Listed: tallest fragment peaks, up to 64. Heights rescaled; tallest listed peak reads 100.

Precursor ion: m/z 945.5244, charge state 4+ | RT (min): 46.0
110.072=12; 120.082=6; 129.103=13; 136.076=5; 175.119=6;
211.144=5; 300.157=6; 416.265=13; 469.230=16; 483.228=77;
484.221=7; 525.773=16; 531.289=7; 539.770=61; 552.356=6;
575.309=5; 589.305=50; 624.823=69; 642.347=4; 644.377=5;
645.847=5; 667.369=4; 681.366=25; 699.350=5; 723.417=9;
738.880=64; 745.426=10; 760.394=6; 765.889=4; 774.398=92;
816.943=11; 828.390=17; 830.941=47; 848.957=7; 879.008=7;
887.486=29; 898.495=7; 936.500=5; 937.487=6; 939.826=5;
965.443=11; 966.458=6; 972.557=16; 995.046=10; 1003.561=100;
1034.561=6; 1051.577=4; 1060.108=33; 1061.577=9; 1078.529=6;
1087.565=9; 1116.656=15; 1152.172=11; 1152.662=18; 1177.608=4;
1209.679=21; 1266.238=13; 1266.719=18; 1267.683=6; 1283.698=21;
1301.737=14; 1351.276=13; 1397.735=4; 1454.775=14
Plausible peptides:
* AN(+0.98)GREAVEHIVALDAILPIVNKGNPVDNLTIDQLR - very likely
PTMs: deamidation on N2
Mass error: +8.1 ppm
Explained intensity: 84%
Cleavages seen: 23 of 34
Protein: Phosphate-binding protein (pstS, Q728X5)
Residues: 92-126
Stretches of unproven order: A1-V7, P18-I19, N21-K22, P25-V26, N28-L29, Q33-L34
Annotation: 110.072 H immonium, 175.119 y1, 211.144 int LP, 300.157 int EAV, 416.265 y3, 483.228 b9++, 531.289 y4, 539.770 b10++, 552.356 int PIVNK, 589.305 b11++, 624.823 b12++, 642.347 y11++, 644.377 y5, 681.366 b13++, 699.350 b7, 738.880 b14++, 745.426 y6, 765.889 b15-NH3++, 774.398 b15++, 828.390 b8, 830.941 b16++, 848.957 y15++, 887.486 b17++, 898.495 y16++, 936.500 b27+++, 965.443 b9, 972.557 y8, 995.046 y18-NH3++, 1003.561 y18++, 1051.577 y19-NH3++, 1060.108 y19++, 1078.529 b10, 1087.565 y9, 1116.656 y20++, 1152.172 y21++, 1177.608 b11, 1209.679 y22++, 1266.238 y23++, 1283.698 y11, 1301.737 y24++, 1351.276 y25++, 1397.735 y12, 1454.775 y13

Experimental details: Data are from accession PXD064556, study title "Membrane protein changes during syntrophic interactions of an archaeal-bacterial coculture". Species listed for the study: Nitratidesulfovibrio vulgaris str. Hildenborough and Methanococcus maripaludis S2. The sample: material: whole cells; medium: CCMA medium, anaerobic, 37 °C; time: stationary phase. Digest: trypsin. Run on Orbitrap Exploris 480, fragmented with HCD.